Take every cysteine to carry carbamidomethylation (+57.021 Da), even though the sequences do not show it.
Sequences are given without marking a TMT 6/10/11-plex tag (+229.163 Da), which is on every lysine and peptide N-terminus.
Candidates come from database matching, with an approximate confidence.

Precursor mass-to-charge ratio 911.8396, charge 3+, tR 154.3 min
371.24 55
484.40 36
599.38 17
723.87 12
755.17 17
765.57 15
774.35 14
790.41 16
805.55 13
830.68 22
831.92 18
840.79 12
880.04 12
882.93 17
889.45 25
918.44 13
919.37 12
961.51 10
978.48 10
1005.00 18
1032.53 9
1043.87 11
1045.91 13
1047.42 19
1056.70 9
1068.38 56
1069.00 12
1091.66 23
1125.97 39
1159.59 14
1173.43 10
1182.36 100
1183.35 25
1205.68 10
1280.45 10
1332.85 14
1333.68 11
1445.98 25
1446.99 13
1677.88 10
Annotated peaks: 371.24 [y3], 484.40 [y4], 599.38 [y5], 1056.70 [y9], 765.57 [y13++], 790.41 [b5], 978.48 [b7], 1091.66 [b8], 1332.85 [b10], 1445.98 [b11], 723.87 [b11++], 774.35 [b12++], 1677.88 [b13], 882.93 [b14++], 1068.38 [b17++], 1125.97 [b18++], 1182.36 [b19++], 1280.45 [b21++], 961.51 [b7-NH3], 830.68 [b13-H2O++], 1173.43 [b19-H2O++], 1333.68 [b10 isotope], 1446.99 [b11 isotope]
Putative peptide: SLNFVSTLLQITMSEQLDLPVR
Certainty: near certain
Modifications: only the fixed ones | Error: -0.6 ppm | Explained intensity: 68% | Cleavages seen: 13 of 21 | Neutral mass: 2732.497 Da

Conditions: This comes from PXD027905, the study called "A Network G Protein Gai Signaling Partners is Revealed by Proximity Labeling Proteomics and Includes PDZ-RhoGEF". Biological source: Homo sapiens. Digested with trypsin. Mass spectrometer: Orbitrap Fusion. Fragmentation method: CID. Fragment masses are of low resolution, good to about 0.5 m/z.